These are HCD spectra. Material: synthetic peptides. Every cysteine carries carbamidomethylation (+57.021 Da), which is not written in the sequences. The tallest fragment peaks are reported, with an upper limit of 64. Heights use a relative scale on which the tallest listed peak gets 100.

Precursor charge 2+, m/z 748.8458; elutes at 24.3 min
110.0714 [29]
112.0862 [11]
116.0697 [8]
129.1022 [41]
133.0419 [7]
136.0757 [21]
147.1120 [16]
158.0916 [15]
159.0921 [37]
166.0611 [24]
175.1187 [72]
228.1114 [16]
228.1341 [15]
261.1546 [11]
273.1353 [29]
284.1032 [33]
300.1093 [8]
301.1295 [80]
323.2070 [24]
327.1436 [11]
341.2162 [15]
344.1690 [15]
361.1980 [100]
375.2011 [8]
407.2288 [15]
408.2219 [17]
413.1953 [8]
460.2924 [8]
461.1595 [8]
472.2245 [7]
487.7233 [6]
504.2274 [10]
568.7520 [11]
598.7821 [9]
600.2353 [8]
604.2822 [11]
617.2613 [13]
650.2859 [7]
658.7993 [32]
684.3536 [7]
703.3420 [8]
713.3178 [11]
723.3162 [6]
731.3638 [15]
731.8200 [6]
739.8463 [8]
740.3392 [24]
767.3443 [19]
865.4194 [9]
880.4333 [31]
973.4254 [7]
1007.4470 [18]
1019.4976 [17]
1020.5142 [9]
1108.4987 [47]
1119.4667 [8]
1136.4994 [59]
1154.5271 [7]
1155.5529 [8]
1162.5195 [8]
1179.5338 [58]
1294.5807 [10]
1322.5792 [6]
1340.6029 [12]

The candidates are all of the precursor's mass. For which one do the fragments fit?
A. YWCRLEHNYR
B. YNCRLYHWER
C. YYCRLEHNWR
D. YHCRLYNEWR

YHCRLYNEWR, candidate D. Series b and y, matched ions: 2 for A, 4 for B, 5 for C and 14 for D.

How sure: 99%
Fragment annotation: [(175.1187, "y1 +R"), (361.1980, "y2 +W"), (604.2822, "y4 +NE"), (767.3443, "y5 +Y"), (880.4333, "y6 +L"), (598.7821, "y8++ +CR"), (301.1295, "b2 +YH"), (461.1595, "b3 +C"), (617.2613, "b4 +R"), (1007.4470, "b7 +LYN"), (504.2274, "b7++"), (1136.4994, "b8 +E"), (568.7520, "b8++"), (1322.5792, "b9 +W"), (158.0916, "y1-NH3"), (344.1690, "y2-NH3"), (472.2245, "y3-H2O"), (1019.4976, "y7-NH3"), (1179.5338, "y8-NH3"), (658.7993, "y9-NH3++"), (600.2353, "b4-NH3"), (713.3178, "b5-NH3"), (1119.4667, "b8-NH3"), (273.1353, "a2"), (1108.4987, "a8"), (1294.5807, "a9"), (739.8463, "p-H2O++"), (740.3392, "p-NH3++"), (110.0714, "imm(H)"), (112.0862, "imm(R-NH3)"), (133.0419, "imm(C(cam))"), (136.0757, "imm(Y)"), (159.0921, "imm(W)")]